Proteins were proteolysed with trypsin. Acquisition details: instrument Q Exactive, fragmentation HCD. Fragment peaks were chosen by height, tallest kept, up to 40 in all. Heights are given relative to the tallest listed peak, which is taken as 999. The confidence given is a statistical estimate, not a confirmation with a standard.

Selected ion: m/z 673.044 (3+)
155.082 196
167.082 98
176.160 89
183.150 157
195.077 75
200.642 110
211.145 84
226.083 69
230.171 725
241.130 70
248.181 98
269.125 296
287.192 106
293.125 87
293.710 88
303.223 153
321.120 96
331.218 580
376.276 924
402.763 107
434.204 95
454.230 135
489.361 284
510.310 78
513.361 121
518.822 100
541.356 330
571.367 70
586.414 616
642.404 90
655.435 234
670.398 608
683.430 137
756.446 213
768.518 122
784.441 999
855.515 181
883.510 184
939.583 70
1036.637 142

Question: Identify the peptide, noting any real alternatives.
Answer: {"[TMT6plex]-TPLENVPGNLS[Phospho]PIK[TMT6plex]": "very high"}

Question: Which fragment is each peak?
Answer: internal PG (155.08), internal PL-28 (183.15), internal PL (211.15), intact tag (230.17), internal PGN (269.13), y3^2 (293.71), a1 (303.22), b1 (331.22), y1 (376.28), internal PLEN (454.23), y2 (489.36), a3 (513.36), y8-98^2 (518.82), b3 (541.36), y3 (586.41), a4 (642.40), y4-98 (655.44), b4 (670.40), a5 (756.45), y5-98 (768.52), b5 (784.44), a6 (855.52), b6 (883.51), y7-98 (939.58), y8-98 (1036.64)

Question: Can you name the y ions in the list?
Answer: y1, y2 and y3.

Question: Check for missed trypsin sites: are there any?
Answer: No, none.